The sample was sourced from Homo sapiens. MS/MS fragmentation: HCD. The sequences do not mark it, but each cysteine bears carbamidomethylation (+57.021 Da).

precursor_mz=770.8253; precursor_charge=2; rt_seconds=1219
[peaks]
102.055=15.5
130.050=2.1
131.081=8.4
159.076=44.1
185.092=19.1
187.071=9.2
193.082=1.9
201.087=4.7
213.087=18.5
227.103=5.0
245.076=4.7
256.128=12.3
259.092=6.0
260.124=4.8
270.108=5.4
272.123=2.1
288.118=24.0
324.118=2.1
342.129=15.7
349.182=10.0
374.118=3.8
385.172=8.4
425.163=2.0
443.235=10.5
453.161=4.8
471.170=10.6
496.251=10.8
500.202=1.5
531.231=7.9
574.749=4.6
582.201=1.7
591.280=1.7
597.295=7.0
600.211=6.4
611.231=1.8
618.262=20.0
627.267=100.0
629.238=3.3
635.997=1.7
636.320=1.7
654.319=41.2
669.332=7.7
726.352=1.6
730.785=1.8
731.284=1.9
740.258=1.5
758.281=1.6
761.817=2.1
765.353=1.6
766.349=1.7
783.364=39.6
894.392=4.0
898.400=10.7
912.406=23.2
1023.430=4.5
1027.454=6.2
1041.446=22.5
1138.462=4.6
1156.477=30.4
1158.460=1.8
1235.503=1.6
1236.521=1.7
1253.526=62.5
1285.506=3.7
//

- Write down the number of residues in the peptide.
  A total of 14 residues.

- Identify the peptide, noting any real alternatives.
    TGEPDEEEGTFRSS (99%)

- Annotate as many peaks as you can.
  {"y(2)": 193.082, "y(3)": 349.182, "y(4)": 496.251, "y(5)": 597.295, "y(6)": 654.319, "y(7)": 783.364, "y(8)": 912.406, "y(9)": 1041.446, "y(10)": 1156.477, "y(11)": 1253.526, "y(11)^2+": 627.267, "b(2)": 159.076, "b(3)": 288.118, "b(4)": 385.172, "b(5)": 500.202, "b(6)": 629.238, "b(7)": 758.281, "y(7)-H2O": 765.353, "y(8)-H2O": 894.392, "y(9)-H2O": 1023.430, "y(10)-H2O": 1138.462, "y(11)-H2O^2+": 618.262, "b(3)-H2O": 270.108, "b(6)-H2O": 611.231, "a(2)": 131.081, "a(3)": 260.124, "precursor-H2O^2+": 761.817, "PD-CO internal": 185.092, "GE internal": 187.071, "PD internal": 213.087, "EP internal": 227.103, "DE internal": 245.076, "EE internal": 259.092, "EPD-H2O internal": 324.118, "EPD internal": 342.129, "DEE internal": 374.118, "EPDE internal": 471.170, "PDEEE internal": 600.211, "E immonium": 102.055}

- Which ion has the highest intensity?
  At m/z 627.267: y(11)^2+, corresponding to the last 11 residues (PDEEEGTFRSS), charge 2+.

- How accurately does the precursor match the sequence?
  Computed m/z 770.8235, giving +2.3 ppm error.